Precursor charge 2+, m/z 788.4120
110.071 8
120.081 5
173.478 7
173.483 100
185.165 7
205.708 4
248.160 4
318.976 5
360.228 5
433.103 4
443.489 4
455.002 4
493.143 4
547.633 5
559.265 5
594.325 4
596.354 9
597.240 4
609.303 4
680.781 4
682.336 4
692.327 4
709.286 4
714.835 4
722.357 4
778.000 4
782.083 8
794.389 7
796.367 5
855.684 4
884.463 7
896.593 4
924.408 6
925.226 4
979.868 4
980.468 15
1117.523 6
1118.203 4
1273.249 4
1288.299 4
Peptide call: LVFVHWASDTATTK (fairly high)
Elemental formula: C73H110N18O21
Matched intensity: 25%
Bond coverage: 6 of 13
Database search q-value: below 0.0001
Observed mass: 1574.809 Da
Order taken from the database: L1-V2, A7-T12, T13-K14
Fragment annotation:
110.071  H immonium
120.081  F immonium
185.165  a2+
248.160  y2+
360.228  b3+
559.265  y10++
596.354  b5+
682.336  y12++
794.389  y8+
980.468  y9+
1117.523  y10+

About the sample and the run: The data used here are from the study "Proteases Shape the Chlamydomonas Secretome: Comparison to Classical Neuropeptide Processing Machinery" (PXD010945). Species: Chlamydomonas reinhardtii. Experimental condition: material: soluble secretome of mating gametes; extract: SDS-PAGE gel slice, tryptic digest. Enzymatic digestion was performed using trypsin. The instrument was Orbitrap Fusion, and the fragmentation method was HCD.